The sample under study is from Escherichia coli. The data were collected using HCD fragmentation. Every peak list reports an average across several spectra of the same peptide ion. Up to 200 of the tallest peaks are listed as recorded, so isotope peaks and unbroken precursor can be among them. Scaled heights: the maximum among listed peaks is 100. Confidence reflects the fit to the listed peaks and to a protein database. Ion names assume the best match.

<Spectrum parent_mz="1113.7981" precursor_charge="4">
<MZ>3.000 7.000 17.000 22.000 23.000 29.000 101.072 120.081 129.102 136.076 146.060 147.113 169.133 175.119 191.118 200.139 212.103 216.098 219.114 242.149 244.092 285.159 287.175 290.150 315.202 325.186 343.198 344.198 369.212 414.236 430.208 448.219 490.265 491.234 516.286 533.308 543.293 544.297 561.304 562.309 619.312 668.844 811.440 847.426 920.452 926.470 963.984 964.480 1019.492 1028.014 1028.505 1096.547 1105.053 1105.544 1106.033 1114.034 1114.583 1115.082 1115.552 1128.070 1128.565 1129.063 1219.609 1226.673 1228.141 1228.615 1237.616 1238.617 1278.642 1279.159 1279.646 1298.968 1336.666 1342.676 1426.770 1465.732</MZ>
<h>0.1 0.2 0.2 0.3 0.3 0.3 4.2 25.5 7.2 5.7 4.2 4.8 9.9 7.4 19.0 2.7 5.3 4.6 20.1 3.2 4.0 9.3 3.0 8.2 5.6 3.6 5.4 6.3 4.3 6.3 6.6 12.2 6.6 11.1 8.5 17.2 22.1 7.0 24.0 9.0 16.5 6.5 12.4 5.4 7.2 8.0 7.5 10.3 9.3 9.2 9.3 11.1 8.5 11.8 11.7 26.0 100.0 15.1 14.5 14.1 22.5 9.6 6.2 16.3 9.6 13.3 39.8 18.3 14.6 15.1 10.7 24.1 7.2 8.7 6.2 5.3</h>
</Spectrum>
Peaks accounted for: y1 +K = 147.113, y6 = 811.440, y7 +D = 926.470, y10 +PVD = 1237.616, y10++ = 619.312, y11++ +V = 668.844, y12 +E = 1465.732, y16++ = 963.984, y17++ +Q = 1028.014, y19++ +SL = 1128.070, y21++ +SL = 1228.141, y22++ +T = 1278.642, y23++ +Q = 1342.676, b2 +AF = 219.114, b3 +A = 290.150, b5 +TG = 448.219, b6 +L = 561.304, y1-H2O = 129.102, y10-H2O = 1219.609, y17-NH3++ = 1019.492, b5-H2O = 430.208, b6-H2O = 543.293, a2 = 191.118, a6 = 533.308, internal QS = 216.098, internal LQ = 242.149, internal ATGL = 343.198, internal PVF = 344.198, internal TGLP = 369.212, internal PVFM(ox) = 491.234, Q immonium = 101.072, F immonium = 120.081, b6-H2O M+1 = 544.297, b6 M+1 = 562.309, y16++ M+1 = 964.480, y17++ M+1 = 1028.505, y19++ M+1 = 1128.565, y19++ M+2 = 1129.063, y10 M+1 = 1238.617, y22++ M+1 = 1279.159, y22++ M+2 = 1279.646
Proposed peptide: AFATGLPVFM(ox)VN(deam)TN(deam)TWQTSLSLQSFNLEVPVDDHERIEK
P(correct): 85%
Not ruled out: anything else [15%]
Modifications: oxidation on M10, deamidation on N12 and deamidation on N14; Calculated monoisotopic mass: 4451.1631 Da; Explained intensity: 57%; Bond coverage: 16 of 38; Protein: Phosphate acetyltransferase (pta, P0A9M8); Location: 322-360; Order not shown by the fragments: A1-F2, T4-G5, P7-W16, S19-L20, S21-L22, S24-L27, P30-D32, H34-E38